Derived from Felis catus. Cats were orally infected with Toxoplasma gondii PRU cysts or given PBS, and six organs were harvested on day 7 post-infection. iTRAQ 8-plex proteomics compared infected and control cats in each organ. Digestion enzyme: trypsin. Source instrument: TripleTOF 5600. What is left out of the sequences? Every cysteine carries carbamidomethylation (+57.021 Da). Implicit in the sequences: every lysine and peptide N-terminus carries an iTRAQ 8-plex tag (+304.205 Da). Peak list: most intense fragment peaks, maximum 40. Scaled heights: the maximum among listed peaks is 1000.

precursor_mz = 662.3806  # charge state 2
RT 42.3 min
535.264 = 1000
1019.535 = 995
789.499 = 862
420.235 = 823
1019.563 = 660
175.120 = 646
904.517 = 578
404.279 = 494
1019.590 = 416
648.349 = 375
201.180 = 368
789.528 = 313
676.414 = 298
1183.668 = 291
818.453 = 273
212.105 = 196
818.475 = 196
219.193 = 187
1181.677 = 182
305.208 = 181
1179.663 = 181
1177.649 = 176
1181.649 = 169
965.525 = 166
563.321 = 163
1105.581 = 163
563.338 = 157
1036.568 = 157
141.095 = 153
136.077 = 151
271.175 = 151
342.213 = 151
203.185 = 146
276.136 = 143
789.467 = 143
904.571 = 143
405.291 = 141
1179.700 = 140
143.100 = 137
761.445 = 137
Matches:
1) DDLLGFALR [99%]
Chemical formula: C53[13C]7H98N15[15N]O17
Error: -2.6 ppm
Explained intensity: 48%
Bond coverage: 8 of 8
Protein match: Phosphoserine aminotransferase (PSAT1, A0ABI7Y154)
Organism: Felis catus
Measured neutral mass: 1322.747 Da
Marked peaks:
* 175.120 = y1
* 271.175 = y2-17
* 276.136 = internal-GFA
* 342.213 = y3-17
* 420.235 = b1
* 535.264 = b2
* 563.338 = y5
* 648.349 = b3
* 676.414 = y6
* 761.445 = b4
* 789.499 = y7
* 818.453 = b5
* 904.517 = y8
* 965.525 = b6
* 1036.568 = b7